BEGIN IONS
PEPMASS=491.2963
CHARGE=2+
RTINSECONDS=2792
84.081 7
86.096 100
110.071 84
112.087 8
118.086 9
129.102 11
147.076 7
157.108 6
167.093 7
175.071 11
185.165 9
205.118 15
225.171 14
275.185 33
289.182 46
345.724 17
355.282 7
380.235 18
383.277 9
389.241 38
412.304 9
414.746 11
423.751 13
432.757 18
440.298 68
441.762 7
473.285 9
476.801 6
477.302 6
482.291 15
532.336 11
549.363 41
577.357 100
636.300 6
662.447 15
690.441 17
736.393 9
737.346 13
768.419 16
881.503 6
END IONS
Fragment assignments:
| m/z | ion |
|---|---|
| 118.09 | y1+ +V |
| 205.12 | y2+ +S |
| 383.28 | b3+ +RIL |
| 440.30 | b4+ +G |
| 577.36 | b5+ +H |
| 289.18 | b5++ |
| 690.44 | b6+ +L |
| 345.72 | b6++ |
| 389.24 | b7++ +S |
| 432.76 | b8++ +S |
| 380.24 | b7-H2O++ |
| 423.75 | b8-H2O++ |
| 355.28 | a3+ |
| 412.30 | a4+ |
| 549.36 | a5+ |
| 662.45 | a6+ |
| 482.29 | precursor-H2O++ |
| 147.08 | int(SS-CO) |
| 175.07 | int(SS) |
| 86.10 | L/I immonium |
| 110.07 | H immonium |
| 112.09 | R-NH3 immonium |
Best match: RILGHLSSV
Confidence in the match: almost certain, 99%
Molecular formula: C43H76N14O12 | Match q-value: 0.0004 | Observed mass: 980.578 Da | Order taken from the database: R1-L3

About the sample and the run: organism=Homo sapiens. Conditions of this sample: run type: fraction series; strain: SK-N-MC expressing HLA-A*02:01; material: cells; health: Ewing sarcoma; treatment: interferon gamma; dose: 100 IU/mL; time: 24 h; extract: HLA class I peptides (bb7.2 immunoprecipitation); fraction: 8. The peptides went into the measurement without being digested by a protease. These are HCD spectra acquired on Orbitrap Fusion.